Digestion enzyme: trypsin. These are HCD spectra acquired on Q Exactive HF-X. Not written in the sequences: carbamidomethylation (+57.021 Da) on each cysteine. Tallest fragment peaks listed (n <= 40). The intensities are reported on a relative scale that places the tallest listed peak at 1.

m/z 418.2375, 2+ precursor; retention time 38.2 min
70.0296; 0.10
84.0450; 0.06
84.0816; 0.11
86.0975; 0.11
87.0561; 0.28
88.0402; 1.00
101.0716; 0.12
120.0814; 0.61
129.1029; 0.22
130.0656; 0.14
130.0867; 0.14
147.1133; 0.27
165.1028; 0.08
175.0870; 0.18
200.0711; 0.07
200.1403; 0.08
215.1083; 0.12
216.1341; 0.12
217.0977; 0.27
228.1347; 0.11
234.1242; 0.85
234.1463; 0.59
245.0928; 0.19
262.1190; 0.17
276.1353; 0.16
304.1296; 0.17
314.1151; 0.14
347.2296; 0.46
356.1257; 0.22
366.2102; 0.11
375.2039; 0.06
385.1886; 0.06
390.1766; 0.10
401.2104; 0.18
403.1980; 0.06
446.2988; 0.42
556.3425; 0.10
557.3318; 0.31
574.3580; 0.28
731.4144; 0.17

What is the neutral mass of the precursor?
834.460 Da, where the mass equals 2 times (m/z − 1.00728).

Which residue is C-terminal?
Lysine [K].

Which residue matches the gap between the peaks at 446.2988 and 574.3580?
The observed gap, 128.0592, agrees with the residue mass of glutamine (Q), 128.0586.

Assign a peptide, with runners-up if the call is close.
  NFQVLSK: 0.98

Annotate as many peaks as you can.
147.11 y_1, 234.15 y_2, 347.23 y_3, 446.30 y_4, 574.36 y_5, 262.12 b_2, 390.18 b_3, 129.10 y_1-H2O, 130.09 y_1-NH3, 216.13 y_2-H2O, 556.34 y_5-H2O, 557.33 y_5-NH3, 245.09 b_2-NH3, 87.06 a_1, 234.12 a_2, 200.14 internal QV-CO, 228.13 internal QV, 276.14 internal FQ, 375.20 internal FQV, 84.05 Q-NH3 immonium, 84.08 K-NH3 immonium, 86.10 L/I immonium, 101.07 Q immonium, 120.08 F immonium

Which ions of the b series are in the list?
b2 and b3.

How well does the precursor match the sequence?
theoretical_mz=418.2373; error=+0.6 ppm.

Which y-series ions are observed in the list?
y1, y2, y3, y4 and y5.